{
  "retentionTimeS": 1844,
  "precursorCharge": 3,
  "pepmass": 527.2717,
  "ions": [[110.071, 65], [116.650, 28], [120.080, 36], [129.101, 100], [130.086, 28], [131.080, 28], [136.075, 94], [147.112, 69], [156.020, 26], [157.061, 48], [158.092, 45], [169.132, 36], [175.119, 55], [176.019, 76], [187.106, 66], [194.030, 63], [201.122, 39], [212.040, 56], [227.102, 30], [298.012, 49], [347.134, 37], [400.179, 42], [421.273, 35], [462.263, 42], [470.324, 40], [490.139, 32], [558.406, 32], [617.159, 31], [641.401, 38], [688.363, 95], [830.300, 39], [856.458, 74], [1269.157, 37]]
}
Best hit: QAAEPVQPAPETVSR, highly likely, 90%
Mods: none
Chemical formula: C67H110N20O24
Monoisotopic mass: 1578.8002 Da
Share of listed intensity explained: 22%
Bonds covered: 5 of 14
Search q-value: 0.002
Protein's organism: Nitrospira moscoviensis
Peak identities:
y6: 688.363
y8: 856.458
y1: 175.119
y1-NH3: 158.092
b4: 400.179
y4: 462.263

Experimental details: The sample derives from Nitrospira moscoviensis. Sample details: run type: fraction series; strain: M-1; genome: NZ_CP011801.1; material: cells; medium: NOB mineral salts medium with nitrite; setting: membrane bioreactor, steady state; extract: soluble protein fraction, high pH reversed-phase fractionated; fraction: high pH fraction 2. The digestion used trypsin. The data come from Q Exactive.